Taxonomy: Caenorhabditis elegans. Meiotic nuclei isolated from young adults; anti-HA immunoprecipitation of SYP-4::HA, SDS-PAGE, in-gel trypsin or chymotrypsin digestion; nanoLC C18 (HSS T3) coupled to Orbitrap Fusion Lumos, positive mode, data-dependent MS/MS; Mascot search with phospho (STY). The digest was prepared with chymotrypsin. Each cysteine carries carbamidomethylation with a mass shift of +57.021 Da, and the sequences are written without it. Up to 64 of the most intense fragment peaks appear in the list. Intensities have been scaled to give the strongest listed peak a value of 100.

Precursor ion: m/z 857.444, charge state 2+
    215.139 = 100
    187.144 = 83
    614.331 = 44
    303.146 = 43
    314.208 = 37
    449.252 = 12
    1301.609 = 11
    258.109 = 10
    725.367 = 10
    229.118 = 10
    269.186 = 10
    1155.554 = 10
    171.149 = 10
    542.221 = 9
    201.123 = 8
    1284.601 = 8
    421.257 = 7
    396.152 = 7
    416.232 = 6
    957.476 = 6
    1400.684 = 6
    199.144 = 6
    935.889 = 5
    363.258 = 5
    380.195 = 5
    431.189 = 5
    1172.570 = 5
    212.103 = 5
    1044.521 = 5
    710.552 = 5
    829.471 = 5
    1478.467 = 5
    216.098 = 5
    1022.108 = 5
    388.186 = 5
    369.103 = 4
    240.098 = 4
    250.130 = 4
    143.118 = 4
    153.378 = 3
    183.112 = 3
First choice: TLVVEQSNTQPTIHF (confidence 99%)
Modifications: none
Monoisotopic mass: 1712.8733 Da
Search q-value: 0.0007
Source protein: Nicotinic receptor-associated protein 4 (nra-4, H2KYE0)
Taxon: Caenorhabditis elegans
Neutral mass: 1712.873 Da
Ions assigned:
    215.139 = 100 "b2"
    187.144 = 83 "a2"
    614.331 = 44 "y5"
    303.146 = 43 "y2"
    314.208 = 37 "b3"
    449.252 = 12 "internal PTIH"
    1301.609 = 11 "y11"
    258.109 = 10 "internal EQ"
    725.367 = 10 "y6-NH3"
    229.118 = 10 "internal VE"
    269.186 = 10 "?"
    1155.554 = 10 "y10-NH3"
    171.149 = 10 "internal VV-CO"
    542.221 = 9 "?"
    201.123 = 8 "internal VE-CO"
    1284.601 = 8 "?"
    421.257 = 7 "?"
    396.152 = 7 "?"
    416.232 = 6 "y3"
    957.476 = 6 "y8"
    1400.684 = 6 "y12"
    199.144 = 6 "internal VV"
    935.889 = 5 "?"
    363.258 = 5 "?"
    380.195 = 5 "?"
    431.189 = 5 "internal QSNT"
    1172.570 = 5 "y10"
    212.103 = 5 "?"
    1044.521 = 5 "y9"
    710.552 = 5 "?"
    829.471 = 5 "?"
    1478.467 = 5 "?"
    216.098 = 5 "internal QS"
    1022.108 = 5 "?"
    388.186 = 5 "?"
    369.103 = 4 "?"
    240.098 = 4 "internal EQ-H2O"
    250.130 = 4 "?"
    143.118 = 4 "?"
    153.378 = 3 "?"
    183.112 = 3 "?"